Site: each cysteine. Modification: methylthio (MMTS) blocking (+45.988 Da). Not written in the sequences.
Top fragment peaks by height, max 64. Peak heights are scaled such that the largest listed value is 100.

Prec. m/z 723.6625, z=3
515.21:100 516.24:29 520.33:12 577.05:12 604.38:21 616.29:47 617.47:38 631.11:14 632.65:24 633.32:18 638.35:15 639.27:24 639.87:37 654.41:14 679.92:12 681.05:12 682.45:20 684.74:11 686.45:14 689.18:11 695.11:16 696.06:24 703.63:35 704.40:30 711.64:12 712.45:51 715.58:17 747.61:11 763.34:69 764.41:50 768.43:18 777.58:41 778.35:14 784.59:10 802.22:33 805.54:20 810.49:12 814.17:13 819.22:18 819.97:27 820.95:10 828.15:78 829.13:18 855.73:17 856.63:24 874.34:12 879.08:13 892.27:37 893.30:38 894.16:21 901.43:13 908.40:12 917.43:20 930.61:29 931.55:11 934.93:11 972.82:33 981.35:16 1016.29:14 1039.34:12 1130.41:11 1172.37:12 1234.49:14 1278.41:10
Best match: DSKEDNLDVNFEFTPENR
Estimated confidence: confident
Elemental formula: C92H137N25O36; Calculated mass: 2167.9658 Da; Error: -0.1 ppm; Intensity explained: 40%; Backbone bonds with an ion: 8 of 17; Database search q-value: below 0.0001; Observed mass: 2167.966 Da
What each peak is: [(515.21, "y4+"), (516.24, "y4+ M+1"), (520.33, "y8++"), (616.29, "y5+"), (639.27, "b11++"), (684.74, "y11++"), (689.18, "b6+"), (703.63, "b12++"), (763.34, "y6+"), (768.43, "b13-H2O++"), (777.58, "b13++"), (802.22, "b7+"), (828.15, "b14++"), (874.34, "y7-H2O+"), (892.27, "y7+"), (917.43, "b8+"), (1039.34, "y8+"), (1130.41, "b10+")]

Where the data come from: Origin (species): Bemisia tabaci. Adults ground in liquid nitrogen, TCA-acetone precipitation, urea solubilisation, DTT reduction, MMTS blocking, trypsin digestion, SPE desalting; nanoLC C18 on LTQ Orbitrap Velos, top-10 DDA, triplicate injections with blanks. Enzyme used for proteolysis: trypsin. The data come from LTQ Orbitrap Velos. Fragment m/z values are accurate only to about 0.5.